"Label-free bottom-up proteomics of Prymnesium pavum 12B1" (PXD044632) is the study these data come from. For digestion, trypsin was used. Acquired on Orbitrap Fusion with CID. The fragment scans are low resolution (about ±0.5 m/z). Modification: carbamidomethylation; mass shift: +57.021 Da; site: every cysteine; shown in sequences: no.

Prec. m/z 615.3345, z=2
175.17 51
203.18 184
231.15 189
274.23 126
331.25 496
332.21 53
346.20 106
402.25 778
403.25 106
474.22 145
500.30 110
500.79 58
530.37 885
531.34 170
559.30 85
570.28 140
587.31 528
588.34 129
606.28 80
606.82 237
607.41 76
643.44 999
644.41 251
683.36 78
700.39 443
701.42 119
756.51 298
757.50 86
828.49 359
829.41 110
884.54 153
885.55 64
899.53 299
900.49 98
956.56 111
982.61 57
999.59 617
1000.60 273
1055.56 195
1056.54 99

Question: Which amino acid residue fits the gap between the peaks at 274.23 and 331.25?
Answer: The peaks are 57.02 apart, matching glycine (G) with residue mass 57.02.

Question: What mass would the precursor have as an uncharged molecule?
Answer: 1228.654 Da; that is (m/z − 1.00728) times 2.

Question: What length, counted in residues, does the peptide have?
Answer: 11 residues long.

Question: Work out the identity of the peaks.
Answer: 643.44 y6, 530.37 y5, 402.25 y4, 999.59 y9, 587.31 b5, 331.25 y3, 700.39 b6, 828.49 b7, 899.53 b8, 756.51 y7, 1000.60 y9 M+1, 644.41 y6 M+1, 1055.56 b10, 231.15 b2, 203.18 a2, 531.34 y5 M+1, 884.54 y8, 474.22 b4, 570.28 b5-NH3, 588.34 b5 M+1, 274.23 y2, 701.42 b6 M+1, 956.56 b9, 500.30 y9++, 829.41 b7 M+1, 346.20 b3, 403.25 y4 M+1, 1056.54 b10 M+1, 900.49 b8 M+1, 757.50 y7 M+1, 559.30 a5, 606.28 parent-H2O++, 683.36 b6-NH3, 885.55 y8 M+1, 982.61 y9-NH3, 175.17 y1

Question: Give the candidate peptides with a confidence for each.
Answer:
1) MVDQLLQAGVR, 99%